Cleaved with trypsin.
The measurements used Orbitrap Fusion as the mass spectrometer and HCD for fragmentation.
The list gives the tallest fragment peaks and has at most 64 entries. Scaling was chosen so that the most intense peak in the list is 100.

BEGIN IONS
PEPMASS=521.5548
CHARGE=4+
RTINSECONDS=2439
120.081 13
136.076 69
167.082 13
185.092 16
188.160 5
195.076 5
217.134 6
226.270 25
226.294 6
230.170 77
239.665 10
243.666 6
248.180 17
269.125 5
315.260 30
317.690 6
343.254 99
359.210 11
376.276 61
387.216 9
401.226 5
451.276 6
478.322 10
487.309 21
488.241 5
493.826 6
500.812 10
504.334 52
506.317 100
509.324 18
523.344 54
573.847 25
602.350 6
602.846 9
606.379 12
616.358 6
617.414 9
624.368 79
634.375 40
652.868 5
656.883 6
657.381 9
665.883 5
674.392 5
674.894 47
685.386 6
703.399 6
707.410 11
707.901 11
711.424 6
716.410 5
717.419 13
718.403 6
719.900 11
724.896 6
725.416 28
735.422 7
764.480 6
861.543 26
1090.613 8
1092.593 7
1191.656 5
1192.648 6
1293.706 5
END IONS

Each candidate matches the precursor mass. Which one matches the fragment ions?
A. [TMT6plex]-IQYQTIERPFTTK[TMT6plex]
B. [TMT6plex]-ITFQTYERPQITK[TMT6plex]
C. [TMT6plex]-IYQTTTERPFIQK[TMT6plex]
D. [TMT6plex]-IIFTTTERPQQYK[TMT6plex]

Option: C; peptide: [TMT6plex]-IYQTTTERPFIQK[TMT6plex]. For the b and y ions, the match counts are 4 for A, 2 for B, 14 for C and 2 for D.

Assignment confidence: 0.99
Interpreted peaks:
mz,ion
376.276,y1
504.334,y2
617.414,y3
764.480,y4
861.543,y5
509.324,y6++
573.847,y7++
624.368,y8++
674.894,y9++
725.416,y10++
343.254,b1
506.317,b2
634.375,b3
735.422,b4
487.309,y2-NH3
500.812,y6-NH3++
665.883,y9-H2O++
716.410,y10-H2O++
717.419,b4-H2O
718.403,b4-NH3
724.896,b10-H2O++
315.260,a1
478.322,a2
606.379,a3
401.226,RPF internal
120.081,F immonium
136.076,Y immonium
230.170,whole tag